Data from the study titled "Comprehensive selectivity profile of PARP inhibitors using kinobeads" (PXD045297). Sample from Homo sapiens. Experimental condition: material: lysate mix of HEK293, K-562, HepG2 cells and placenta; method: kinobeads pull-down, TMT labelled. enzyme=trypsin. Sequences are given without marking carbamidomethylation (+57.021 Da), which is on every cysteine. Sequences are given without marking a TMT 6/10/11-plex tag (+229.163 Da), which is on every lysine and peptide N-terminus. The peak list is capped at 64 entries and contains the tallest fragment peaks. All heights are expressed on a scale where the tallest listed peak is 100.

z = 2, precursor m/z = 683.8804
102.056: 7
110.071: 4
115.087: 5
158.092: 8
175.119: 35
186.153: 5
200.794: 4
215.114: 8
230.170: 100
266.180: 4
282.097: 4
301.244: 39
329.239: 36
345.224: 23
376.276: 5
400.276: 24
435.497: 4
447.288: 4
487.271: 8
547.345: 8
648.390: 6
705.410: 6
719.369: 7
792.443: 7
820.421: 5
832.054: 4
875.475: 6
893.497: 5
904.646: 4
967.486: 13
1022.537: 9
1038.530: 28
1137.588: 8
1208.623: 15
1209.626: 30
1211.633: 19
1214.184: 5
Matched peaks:
y1 +R	175.119
y3 +IG	345.224
y7	719.369
y8 +T	820.421
y9 +F	967.486
y10 +A	1038.530
b1 +V	329.239
b2 +A	400.276
b3 +F	547.345
b4 +T	648.390
b5 +G	705.410
b6 +S	792.443
b7 +T	893.497
b8 +E	1022.537
y1-NH3	158.092
y2-NH3	215.114
b7-H2O	875.475
a1	301.244
imm(E)	102.056
cleaved tag	230.170
Best match: VAFTGSTEIGR (confidence 99%)
Chemical formula: C57[13C]4H100N15[15N]O19 | Calculated mass: 1365.7455 Da | Precursor mass error: +0.5 ppm | Matched intensity: 74% | Bonds covered: 9 of 10 | Taxon: Homo sapiens | Observed mass: 1365.746 Da